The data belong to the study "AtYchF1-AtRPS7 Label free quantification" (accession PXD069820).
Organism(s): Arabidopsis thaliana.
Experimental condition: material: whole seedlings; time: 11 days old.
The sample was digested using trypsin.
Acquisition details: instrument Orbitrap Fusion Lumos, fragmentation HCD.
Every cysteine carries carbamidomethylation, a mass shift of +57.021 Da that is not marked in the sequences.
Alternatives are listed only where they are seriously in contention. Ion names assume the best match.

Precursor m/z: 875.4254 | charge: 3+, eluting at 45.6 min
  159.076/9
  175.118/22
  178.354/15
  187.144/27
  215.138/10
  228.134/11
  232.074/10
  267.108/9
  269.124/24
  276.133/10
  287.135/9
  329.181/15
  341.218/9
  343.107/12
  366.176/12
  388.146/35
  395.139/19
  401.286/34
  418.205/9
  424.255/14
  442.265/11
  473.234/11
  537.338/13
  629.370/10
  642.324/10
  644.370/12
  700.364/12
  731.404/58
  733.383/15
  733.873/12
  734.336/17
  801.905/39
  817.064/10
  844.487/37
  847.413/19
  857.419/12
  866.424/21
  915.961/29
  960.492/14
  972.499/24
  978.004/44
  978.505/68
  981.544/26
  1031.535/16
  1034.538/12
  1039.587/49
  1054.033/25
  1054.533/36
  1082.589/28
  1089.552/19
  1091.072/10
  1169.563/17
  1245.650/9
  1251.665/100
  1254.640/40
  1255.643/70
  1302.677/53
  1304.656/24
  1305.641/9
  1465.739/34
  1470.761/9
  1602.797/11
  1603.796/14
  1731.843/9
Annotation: 175.118 y1 +R | 401.286 y3 +LL | 644.370 y6 +AGD | 731.404 y7 +S | 844.487 y8 +L | 981.544 y9 +H | 1082.589 y10 +T | 1245.650 y11 +Y | 1302.677 y12 +G | 1465.739 y13 +Y | 1602.797 y14 +H | 801.905 y14^2+ | 1731.843 y15 +E | 866.424 y15^2+ | 915.961 y16^2+ +V | 972.499 y17^2+ +I | 1054.033 y18^2+ +Y | 1089.552 y19^2+ +A | 1169.563 y20^2+ +C | 159.076 b2 +GT | 287.135 b3 +Q | 857.419 y15-H2O^2+ | 269.124 b3-H2O | 232.074 internal CA | 267.108 internal EH | 366.176 internal VEH | 395.139 internal CAY | 1054.533 y18^2+ iso1 | 1603.796 y14 iso1
Leading candidate: GTQCAYIVEHYGYTHLSAGDLLR (0.99)
Modified residues: only the fixed ones | Molecular formula: C116H174N32O36S | Precursor mass error: +2.1 ppm | Cleavages seen: 18 of 22 | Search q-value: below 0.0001
Probable second peptide in the scan: TLGGILLPSTAQSKPQGGEVVAVGEGR, 3+, precursor 874.48. Ions: 215.138 b2 | 329.181 b4 | 418.205 y4 | 442.265 b5 | 1254.640 y13